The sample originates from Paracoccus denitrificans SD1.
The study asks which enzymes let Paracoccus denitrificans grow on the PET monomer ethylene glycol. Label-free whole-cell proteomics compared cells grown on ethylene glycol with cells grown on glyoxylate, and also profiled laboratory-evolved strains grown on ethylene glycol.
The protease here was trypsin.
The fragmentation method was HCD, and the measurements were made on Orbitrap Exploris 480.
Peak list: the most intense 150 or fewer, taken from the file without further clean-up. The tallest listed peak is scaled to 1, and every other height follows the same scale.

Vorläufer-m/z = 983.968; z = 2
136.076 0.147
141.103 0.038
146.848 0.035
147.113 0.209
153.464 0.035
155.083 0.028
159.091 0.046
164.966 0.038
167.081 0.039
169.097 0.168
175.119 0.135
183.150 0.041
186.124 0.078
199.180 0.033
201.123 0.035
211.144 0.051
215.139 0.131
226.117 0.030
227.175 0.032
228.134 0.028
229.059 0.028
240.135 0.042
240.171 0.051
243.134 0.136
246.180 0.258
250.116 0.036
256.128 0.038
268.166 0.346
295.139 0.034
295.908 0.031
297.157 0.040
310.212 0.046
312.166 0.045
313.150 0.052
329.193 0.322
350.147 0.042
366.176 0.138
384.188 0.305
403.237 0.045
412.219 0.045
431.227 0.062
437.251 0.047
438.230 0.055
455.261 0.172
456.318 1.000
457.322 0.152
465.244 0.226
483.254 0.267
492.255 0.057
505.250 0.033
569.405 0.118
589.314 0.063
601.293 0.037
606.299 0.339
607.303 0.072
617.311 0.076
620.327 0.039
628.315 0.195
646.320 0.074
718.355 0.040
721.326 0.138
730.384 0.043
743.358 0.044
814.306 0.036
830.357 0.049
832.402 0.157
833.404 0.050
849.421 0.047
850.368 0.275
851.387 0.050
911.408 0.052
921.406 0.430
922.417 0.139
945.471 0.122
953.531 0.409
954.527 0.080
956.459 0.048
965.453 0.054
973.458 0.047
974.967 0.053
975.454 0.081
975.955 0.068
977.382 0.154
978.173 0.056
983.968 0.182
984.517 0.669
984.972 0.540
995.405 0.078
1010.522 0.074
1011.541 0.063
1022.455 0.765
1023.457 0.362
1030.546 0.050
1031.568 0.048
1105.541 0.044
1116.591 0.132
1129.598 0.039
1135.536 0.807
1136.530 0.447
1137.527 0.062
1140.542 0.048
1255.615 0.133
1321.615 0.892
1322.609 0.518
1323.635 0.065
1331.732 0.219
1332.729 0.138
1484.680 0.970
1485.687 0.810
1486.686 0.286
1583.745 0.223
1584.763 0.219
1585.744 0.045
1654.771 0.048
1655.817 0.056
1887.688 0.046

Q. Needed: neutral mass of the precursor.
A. The value is 1965.921 Da, the product of (m/z − 1.00728) and 2.

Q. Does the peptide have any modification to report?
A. No, none.

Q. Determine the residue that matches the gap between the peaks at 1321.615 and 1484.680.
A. Taking the difference yields 163.065, in agreement with tyrosine (Y), residue mass 163.063.

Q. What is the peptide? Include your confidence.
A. AGSPAVYWLTAEDNYPGR - 0.98

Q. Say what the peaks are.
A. 136.076 -> imm Y, 141.103 -> internal PA-28, 155.083 -> internal PG, 159.091 -> imm W, 169.097 -> internal PA, 175.119 -> y1, 215.139 -> internal LT, 256.128 -> internal SPA, 268.166 -> internal PAV, 295.139 -> b4-18, 312.166 -> y3-17, 313.150 -> b4, 329.193 -> y3, 350.147 -> internal YW, 366.176 -> b5-18, 384.188 -> b5, 431.227 -> internal PAVY, 455.261 -> a6, 465.244 -> b6-18, 483.254 -> b6, 492.255 -> y4, 606.299 -> y5, 607.303 -> y5 iso1, 617.311 -> internal PAVYW, 646.320 -> b7, 721.326 -> y6, 832.402 -> b8, 833.404 -> b8 iso1, 850.368 -> y7, 921.406 -> y8, 922.417 -> y8 iso1, 974.967 -> p-18^2, 975.454 -> p-17^2, 975.955 -> p-17^2 iso1, 983.968 -> p^2, 1022.455 -> y9, 1023.457 -> y9 iso1, 1135.536 -> y10, 1136.530 -> y10 iso1, 1137.527 -> y10 iso2, 1321.615 -> y11, 1322.609 -> y11 iso1, 1484.680 -> y12, 1485.687 -> y12 iso1, 1486.686 -> y12 iso2, 1583.745 -> y13, 1654.771 -> y14

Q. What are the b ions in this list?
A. b4, b5, b6, b7 and b8.

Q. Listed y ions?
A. y1, y3, y4, y5, y6, y7, y8, y9, y10, y11, y12, y13 and y14.